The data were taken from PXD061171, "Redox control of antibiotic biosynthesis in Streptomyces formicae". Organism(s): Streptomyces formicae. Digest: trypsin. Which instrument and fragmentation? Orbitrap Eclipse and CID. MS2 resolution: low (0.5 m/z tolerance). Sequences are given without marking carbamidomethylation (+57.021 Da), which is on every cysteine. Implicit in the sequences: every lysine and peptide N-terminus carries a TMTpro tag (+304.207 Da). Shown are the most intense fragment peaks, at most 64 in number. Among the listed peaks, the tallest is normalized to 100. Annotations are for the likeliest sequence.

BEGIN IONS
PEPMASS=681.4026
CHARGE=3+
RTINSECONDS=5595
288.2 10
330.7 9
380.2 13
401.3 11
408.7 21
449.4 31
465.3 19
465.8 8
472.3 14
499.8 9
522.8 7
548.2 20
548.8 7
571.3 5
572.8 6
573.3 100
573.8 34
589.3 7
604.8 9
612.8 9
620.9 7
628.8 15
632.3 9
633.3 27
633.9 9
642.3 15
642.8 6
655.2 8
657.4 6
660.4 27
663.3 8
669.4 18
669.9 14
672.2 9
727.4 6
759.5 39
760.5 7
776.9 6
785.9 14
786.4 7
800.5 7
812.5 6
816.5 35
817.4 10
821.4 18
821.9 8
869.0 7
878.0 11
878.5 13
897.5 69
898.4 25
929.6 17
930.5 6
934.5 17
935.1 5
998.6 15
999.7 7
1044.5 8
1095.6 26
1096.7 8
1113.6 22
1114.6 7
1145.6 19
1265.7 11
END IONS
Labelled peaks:
y2 +LR	288.2
y3 +L	401.3
y4 +A	472.3
y8	800.5
y9 +P	897.5
y9²⁺	449.4
y10 +T	998.6
y10²⁺	499.8
y11 +D	1113.6
y13²⁺ +GL	642.8
b3 +IGN	589.3
b4 +A	660.4
b5 +V	759.5
b6 +G	816.5
b7 +L	929.6
b8 +D	1044.5
b8²⁺	522.8
b9 +T	1145.6
b9²⁺	573.3
b11²⁺ +PA	657.4
b14²⁺ +SAV	785.9
b15²⁺ +A	821.4
b16²⁺ +L	878.5
b17²⁺ +L	934.5
y11-H2O	1095.6
y13-H2O	1265.7
y13-H2O²⁺	633.3
b10-H2O²⁺	612.8
b14-H2O²⁺	776.9
b15-H2O²⁺	812.5
b16-H2O²⁺	869.0
b5 M+1	760.5
b6 M+1	817.4
y9 M+1	898.4
b7 M+1	930.5
y10 M+1	999.7
y11-H2O M+1	1096.7
y11 M+1	1114.6
Call: IGNAVGLDTPASAVALLR [very high, 99%]
PTMs: only the fixed ones
Calculated mass: 2041.1856 Da
Explained intensity: 69%
Backbone bonds with an ion: 13 of 17
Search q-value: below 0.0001
Neutral mass: 2041.186 Da